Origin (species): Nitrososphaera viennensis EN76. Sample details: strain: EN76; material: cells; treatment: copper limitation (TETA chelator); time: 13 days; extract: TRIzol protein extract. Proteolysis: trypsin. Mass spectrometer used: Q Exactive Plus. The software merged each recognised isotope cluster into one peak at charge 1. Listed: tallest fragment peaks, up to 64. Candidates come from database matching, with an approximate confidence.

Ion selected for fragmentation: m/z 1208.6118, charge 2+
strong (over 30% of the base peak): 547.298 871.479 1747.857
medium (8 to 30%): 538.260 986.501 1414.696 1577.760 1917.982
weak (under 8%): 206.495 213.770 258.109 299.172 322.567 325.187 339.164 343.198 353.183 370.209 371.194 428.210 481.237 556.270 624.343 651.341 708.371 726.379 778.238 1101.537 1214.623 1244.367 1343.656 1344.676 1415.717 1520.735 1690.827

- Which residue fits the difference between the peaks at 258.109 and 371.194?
  With a residue mass of 113.084, leucine or isoleucine (L/I) matches the gap of 113.085.

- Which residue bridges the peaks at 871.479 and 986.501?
  Measured gap 115.022 versus residue mass 115.027: a match to aspartate (D).

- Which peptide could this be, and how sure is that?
  EAGLQGIGLYAEIDDPQVPQFR (high)

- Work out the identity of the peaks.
    547.298 y4
  871.479 y7
  986.501 y8
  1101.537 y9
  1214.623 y10
  1343.656 y11
  1414.696 y12
  1577.760 y13
  1690.827 y14
  1747.857 y15
  1917.982 y17
  258.109 b3
  371.194 b4
  556.270 b6
  726.379 b8
  353.183 b4-H2O
  481.237 b5-H2O
  538.260 b6-H2O
  651.341 b7-H2O
  708.371 b8-H2O
  343.198 a4
  299.172 int. GLQ
  325.187 int. PQV
  370.209 int. AGLQ

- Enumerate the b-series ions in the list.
  b3, b4, b6 and b8.

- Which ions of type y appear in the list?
  y4, y7, y8, y9, y10, y11, y12, y13, y14, y15 and y17.

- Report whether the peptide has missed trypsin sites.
  It has none.

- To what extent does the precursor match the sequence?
  The m/z should be 1208.6108 in theory, so the error is +0.8 ppm.